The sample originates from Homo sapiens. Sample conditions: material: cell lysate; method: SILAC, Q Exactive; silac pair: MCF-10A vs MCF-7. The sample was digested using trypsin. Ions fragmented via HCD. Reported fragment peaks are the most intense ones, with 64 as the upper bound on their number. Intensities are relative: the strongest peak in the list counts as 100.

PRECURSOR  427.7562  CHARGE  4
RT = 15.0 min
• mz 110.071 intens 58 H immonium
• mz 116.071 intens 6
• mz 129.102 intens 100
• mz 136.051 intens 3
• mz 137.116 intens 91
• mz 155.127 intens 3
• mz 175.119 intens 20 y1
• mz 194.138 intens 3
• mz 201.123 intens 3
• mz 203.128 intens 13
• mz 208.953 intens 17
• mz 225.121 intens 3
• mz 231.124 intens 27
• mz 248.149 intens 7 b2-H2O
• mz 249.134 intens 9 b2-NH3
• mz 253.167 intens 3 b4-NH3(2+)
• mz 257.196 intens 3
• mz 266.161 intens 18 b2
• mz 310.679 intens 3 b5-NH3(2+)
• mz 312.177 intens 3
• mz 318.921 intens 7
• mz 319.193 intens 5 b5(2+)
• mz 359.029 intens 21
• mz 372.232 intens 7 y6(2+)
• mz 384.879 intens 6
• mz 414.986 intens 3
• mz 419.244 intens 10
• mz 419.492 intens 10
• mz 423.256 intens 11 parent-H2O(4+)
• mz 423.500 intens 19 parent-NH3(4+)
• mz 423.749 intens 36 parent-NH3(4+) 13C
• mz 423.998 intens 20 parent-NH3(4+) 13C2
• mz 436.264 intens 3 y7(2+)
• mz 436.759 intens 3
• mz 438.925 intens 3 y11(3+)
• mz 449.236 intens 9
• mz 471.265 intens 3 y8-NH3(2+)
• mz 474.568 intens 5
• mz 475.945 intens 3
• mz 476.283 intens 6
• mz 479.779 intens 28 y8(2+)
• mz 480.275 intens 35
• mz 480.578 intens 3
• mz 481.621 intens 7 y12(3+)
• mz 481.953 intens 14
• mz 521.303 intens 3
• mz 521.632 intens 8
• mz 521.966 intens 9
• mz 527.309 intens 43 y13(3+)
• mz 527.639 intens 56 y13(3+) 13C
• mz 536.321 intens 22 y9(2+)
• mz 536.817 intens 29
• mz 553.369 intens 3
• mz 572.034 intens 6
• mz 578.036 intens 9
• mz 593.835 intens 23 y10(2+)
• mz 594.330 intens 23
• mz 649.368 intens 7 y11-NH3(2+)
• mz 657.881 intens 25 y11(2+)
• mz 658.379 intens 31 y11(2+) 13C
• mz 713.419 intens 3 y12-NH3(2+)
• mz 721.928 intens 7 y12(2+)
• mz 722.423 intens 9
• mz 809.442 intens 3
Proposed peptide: KHKKDISQNKRAVR (99%)
Modified residues: none | Order not shown by the fragments: N9-V13